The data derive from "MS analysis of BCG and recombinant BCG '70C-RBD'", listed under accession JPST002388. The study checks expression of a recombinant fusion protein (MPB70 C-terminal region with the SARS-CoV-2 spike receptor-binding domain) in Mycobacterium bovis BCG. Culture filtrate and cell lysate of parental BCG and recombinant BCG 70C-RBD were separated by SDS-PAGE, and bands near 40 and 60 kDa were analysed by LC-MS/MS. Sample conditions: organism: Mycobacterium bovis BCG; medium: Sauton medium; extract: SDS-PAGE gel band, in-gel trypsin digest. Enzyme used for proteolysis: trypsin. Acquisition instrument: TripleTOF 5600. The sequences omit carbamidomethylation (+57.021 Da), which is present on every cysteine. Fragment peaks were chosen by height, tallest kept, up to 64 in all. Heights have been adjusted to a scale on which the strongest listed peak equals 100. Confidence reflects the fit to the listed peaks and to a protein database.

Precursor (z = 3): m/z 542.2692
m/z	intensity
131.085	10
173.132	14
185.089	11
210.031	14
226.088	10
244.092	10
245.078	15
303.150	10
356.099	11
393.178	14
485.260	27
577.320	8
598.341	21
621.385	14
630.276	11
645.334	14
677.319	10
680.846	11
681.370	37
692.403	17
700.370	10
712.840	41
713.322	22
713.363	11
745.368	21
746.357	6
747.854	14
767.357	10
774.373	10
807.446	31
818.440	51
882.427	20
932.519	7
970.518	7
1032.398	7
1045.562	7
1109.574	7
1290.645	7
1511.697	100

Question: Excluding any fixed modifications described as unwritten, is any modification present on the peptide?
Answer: Yes; oxidation on M9.

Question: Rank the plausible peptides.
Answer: ISADENLHM[+15.9949]IFYR [0.99]

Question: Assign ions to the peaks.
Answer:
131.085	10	n/a
173.132	14	n/a
185.089	11	n/a
210.031	14	n/a
226.088	10	n/a
244.092	10	n/a
245.078	15	n/a
303.150	10	n/a
356.099	11	n/a
393.178	14	n/a
485.260	27	y3
577.320	8	n/a
598.341	21	y4
621.385	14	n/a
630.276	11	b6
645.334	14	n/a
677.319	10	y10(2+)
680.846	11	n/a
681.370	37	y5-CH4SO
692.403	17	n/a
700.370	10	n/a
712.840	41	y11(2+)
713.322	22	n/a
713.363	11	n/a
745.368	21	y5
746.357	6	n/a
747.854	14	n/a
767.357	10	n/a
774.373	10	n/a
807.446	31	n/a
818.440	51	n/a
882.427	20	y6
932.519	7	n/a
970.518	7	n/a
1032.398	7	n/a
1045.562	7	y8-CH4SO
1109.574	7	y8
1290.645	7	n/a
1511.697	100	y12

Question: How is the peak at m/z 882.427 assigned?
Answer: What appears at m/z 882.427 is y6, namely the last 6 residues (HMIFYR), charge 1+.

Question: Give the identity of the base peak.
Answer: The ion at m/z 1511.697 is y12, corresponding to the last 12 residues (SADENLHMIFYR), charge 1+.